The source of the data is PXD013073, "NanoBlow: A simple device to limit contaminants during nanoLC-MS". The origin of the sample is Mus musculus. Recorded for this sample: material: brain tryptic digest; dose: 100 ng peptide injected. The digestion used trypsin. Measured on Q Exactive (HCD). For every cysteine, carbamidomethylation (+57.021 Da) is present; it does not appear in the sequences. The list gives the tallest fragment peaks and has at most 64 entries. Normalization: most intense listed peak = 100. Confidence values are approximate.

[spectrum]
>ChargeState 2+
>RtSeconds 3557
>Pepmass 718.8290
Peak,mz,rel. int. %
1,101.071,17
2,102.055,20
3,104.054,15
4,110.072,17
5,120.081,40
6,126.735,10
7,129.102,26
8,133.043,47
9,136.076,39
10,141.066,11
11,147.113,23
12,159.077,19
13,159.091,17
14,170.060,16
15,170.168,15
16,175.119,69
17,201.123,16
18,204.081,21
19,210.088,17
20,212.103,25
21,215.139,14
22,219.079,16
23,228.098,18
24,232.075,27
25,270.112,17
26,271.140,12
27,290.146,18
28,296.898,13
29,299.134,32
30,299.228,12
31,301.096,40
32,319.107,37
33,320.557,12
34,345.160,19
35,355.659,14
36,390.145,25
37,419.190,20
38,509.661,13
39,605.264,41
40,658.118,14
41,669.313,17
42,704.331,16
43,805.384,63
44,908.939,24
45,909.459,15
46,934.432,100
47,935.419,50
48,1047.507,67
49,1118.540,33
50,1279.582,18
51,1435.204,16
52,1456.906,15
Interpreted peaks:
- y1 +R, 175.119
- y2 +D, 290.146
- y3 +E, 419.190
- y4 +W, 605.264
- y5 +V, 704.331
- y6 +T, 805.384
- y7 +E, 934.432
- y8 +L, 1047.507
- y9 +A, 1118.540
- b2 +AS, 159.077
- b3 +C, 319.107
- b4 +A, 390.145
- b2-H2O, 141.066
- b3-H2O, 301.096
- internal TV, 201.123
- internal CA-CO, 204.081
- internal CA, 232.075
- internal CAL, 345.160
- immonium E, 102.055
- immonium C(cam), 133.043
- immonium W, 159.091
Leading candidate: ASCALETVWEDR (99%)
Molecular formula: C60H93N17O22S
Calculated mass: 1435.6402 Da
Bond coverage: 10 of 11
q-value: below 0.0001
Order not shown by the fragments: A1-S2